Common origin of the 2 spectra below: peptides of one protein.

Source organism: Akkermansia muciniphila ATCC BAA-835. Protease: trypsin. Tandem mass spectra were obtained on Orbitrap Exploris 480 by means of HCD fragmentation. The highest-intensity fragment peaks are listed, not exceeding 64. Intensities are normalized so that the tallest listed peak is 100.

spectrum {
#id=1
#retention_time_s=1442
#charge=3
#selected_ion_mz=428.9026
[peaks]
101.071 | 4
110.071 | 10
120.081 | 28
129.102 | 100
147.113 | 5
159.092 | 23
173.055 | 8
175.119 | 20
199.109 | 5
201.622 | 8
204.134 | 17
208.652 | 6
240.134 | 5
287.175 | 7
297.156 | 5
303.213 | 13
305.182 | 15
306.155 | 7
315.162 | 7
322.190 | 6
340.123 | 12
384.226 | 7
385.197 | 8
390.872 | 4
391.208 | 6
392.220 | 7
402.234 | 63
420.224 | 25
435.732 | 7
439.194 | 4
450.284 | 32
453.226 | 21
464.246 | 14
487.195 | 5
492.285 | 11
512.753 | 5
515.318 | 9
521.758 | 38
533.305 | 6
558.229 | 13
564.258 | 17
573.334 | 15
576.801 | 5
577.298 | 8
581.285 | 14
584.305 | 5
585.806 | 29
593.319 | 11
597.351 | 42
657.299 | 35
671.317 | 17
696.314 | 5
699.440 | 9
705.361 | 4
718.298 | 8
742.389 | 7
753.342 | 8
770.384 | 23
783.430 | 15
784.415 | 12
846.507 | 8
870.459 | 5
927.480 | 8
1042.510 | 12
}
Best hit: VSDHFAIIPTGK (0.99)
Marked peaks:
110.071 → Imm-H
120.081 → Imm-F
129.102 → y1-H2O
147.113 → y1
201.622 → y4 2+
204.134 → y2
305.182 → y3
340.123 → internal SDH
384.226 → y4-H2O
402.234 → y4
439.194 → b4
487.195 → internal SDHF
492.285 → y9 2+
515.318 → y5
593.319 → y11 2+
657.299 → b6
699.440 → y7
742.389 → a7
770.384 → b7
846.507 → y8
Likely also present: KQYLGDQFRM (3+), giving b3 420.224, y3 453.226, b4 533.305, y4 581.285, y5 696.314, b6 705.361

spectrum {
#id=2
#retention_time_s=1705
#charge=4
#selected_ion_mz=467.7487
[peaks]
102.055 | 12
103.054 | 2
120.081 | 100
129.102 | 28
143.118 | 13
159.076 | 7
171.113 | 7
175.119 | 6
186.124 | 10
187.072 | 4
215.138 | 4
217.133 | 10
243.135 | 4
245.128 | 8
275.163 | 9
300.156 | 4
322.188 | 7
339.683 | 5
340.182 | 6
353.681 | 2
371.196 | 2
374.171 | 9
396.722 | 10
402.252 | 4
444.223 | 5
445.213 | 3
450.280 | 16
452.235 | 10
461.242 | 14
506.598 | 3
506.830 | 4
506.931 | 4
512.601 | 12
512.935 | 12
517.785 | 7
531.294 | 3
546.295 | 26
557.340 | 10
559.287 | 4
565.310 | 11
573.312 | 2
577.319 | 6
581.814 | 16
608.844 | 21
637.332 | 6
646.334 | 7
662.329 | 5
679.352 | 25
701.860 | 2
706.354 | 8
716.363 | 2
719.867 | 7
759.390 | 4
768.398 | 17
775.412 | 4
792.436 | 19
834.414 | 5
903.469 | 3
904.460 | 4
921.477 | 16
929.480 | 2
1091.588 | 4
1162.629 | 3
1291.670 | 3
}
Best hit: FGKPFEAGLELNDKFR (0.99)
Marked peaks:
102.055 → Imm-E
120.081 → Imm-F
143.118 → internal GL-CO
171.113 → internal GL
175.119 → y1
186.124 → internal GK
215.138 → internal LE-CO
217.133 → y3-NH3 2+
243.135 → internal LE
245.128 → internal PF
300.156 → internal GLE
322.188 → y2
340.182 → y5 2+
353.681 → b6 2+
374.171 → internal PFE
396.722 → y6 2+
450.280 → y3
452.235 → y7-H2O 2+
461.242 → y7 2+
512.601 → y13 3+
512.935 → y13 3+ 13C
517.785 → y8 2+
546.295 → y9 2+
565.310 → y4
577.319 → b5
581.814 → y10 2+
637.332 → y11-H2O 2+
646.334 → y11 2+
662.329 → y5-NH3
679.352 → y5
706.354 → b6
719.867 → y12 2+
759.390 → b7-H2O
768.398 → y13 2+
775.412 → y6-NH3
792.436 → y6
834.414 → b8
903.469 → y7-H2O
904.460 → y7-NH3
921.477 → y7
929.480 → b9-H2O
1091.588 → y9
1162.629 → y10
1291.670 → y11

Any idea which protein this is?
DNA topoisomerase (Amuc_0898, B2UQJ6).

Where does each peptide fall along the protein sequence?
VSDHFAIIPTGK (386-397), FGKPFEAGLELNDKFR (694-709).

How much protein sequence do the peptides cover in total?
The protein has 869 residues and they cover 28 of them (3%).